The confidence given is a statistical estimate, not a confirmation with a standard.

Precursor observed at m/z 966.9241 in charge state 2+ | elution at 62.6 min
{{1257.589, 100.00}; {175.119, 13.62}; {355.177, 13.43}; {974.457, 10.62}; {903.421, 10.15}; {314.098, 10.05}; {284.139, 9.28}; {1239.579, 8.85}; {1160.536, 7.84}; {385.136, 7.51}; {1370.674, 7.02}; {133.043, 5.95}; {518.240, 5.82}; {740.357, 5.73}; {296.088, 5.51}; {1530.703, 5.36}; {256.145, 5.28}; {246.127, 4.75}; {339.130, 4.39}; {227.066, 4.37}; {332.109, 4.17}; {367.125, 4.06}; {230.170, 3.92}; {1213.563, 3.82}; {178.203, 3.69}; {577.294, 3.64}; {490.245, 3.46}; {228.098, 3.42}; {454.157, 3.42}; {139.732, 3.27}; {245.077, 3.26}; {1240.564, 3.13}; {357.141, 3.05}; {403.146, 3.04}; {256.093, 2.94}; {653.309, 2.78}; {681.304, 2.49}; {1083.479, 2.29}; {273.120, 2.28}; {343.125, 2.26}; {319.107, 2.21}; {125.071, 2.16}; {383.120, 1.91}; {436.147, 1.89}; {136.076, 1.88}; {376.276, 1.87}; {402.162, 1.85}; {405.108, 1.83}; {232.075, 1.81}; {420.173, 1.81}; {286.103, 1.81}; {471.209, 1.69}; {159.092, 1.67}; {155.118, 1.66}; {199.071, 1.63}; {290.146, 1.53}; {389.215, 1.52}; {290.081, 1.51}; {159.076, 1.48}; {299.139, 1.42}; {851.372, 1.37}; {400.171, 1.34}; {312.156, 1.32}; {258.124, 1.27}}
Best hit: EDSAC(cam)IPWAYYSTVDR
Probability correct: 0.99
Next best: none
Modifications: carbamidomethylation on C5
Molecular formula: C85H121N21O29S
Precursor mass error: -1.2 ppm
Share of listed intensity explained: 76%
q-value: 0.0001
Protein match: Ceruloplasmin (Cp, Q61147)
Position in protein: 865-880
Protein's organism: Mus musculus
Annotation: y10 1257.589 | y1 175.119 | int. PWA 355.177 | y8 974.457 | y7 903.421 | b3-H2O 314.098 | int. PW 284.139 | y10-H2O 1239.579 | y9 1160.536 | b4-H2O 385.136 | y11 1370.674 | immonium C(cam) 133.043 | int. PWAY 518.240 | y6 740.357 | y12 1530.703 | int. PW-CO 256.145 | b2-H2O 227.066 | b3 332.109 | y5 577.294 | b2 245.077 | y10-NH3 1240.564 | b4 403.146 | int. PWAYY 681.304 | y2-NH3 273.120 | int. SAC(cam) 319.107 | immonium Y 136.076 | int. AC(cam) 232.075 | immonium W 159.092 | y2 290.146 | y3 389.215 | int. SA 159.076 | int. WA 258.124

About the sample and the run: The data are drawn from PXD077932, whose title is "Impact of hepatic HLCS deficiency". organism=Mus musculus. Experimental condition: run type: fraction series; material: liver; genotype: Hlcs floxed; time: 24 h fasted; tmt mix: eGFP-injected control and iCre-injected Hlcs liver knockout; fraction: 11. enzyme=trypsin. Setup: Orbitrap Fusion Lumos, HCD.